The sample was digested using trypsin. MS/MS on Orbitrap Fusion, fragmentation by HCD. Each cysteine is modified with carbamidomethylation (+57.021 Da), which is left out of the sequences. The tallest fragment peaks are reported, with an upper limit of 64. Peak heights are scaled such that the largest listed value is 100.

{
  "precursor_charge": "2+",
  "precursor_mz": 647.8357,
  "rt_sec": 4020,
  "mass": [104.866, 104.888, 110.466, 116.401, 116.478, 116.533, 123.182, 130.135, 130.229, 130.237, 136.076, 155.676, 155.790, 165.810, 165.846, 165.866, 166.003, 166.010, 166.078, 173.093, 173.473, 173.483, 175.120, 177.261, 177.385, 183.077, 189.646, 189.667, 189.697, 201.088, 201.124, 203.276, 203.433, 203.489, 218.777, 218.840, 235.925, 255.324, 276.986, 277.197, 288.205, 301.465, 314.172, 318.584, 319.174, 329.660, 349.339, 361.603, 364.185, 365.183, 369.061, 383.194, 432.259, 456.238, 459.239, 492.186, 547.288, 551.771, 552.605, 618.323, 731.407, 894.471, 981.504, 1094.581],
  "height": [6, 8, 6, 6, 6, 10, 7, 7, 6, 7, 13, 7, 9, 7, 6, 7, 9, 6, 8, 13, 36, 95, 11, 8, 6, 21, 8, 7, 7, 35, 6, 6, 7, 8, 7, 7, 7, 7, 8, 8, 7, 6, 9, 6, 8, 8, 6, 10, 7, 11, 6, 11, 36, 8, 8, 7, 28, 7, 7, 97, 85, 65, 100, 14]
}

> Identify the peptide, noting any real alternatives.
EALSYIADISGR
Est. probability: 99%

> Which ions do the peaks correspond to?
981.504 y9+; 618.323 y6+; 731.407 y7+; 894.471 y8+; 432.259 y4+; 201.088 b2+; 547.288 y5+; 183.077 b2-H2O+; 1094.581 y10+; 173.093 a2+; 136.076 immonium Y; 383.194 b4-H2O+; 175.120 y1+; 314.172 b3+; 319.174 y3+; 364.185 int(LSY); 201.124 int(LS)

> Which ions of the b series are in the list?
b2 and b3.

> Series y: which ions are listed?
y1, y3, y4, y5, y6, y7, y8, y9 and y10.

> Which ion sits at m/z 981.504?
m/z 981.504 = y9+; the last 9 residues (SYIADISGR), charge 1+.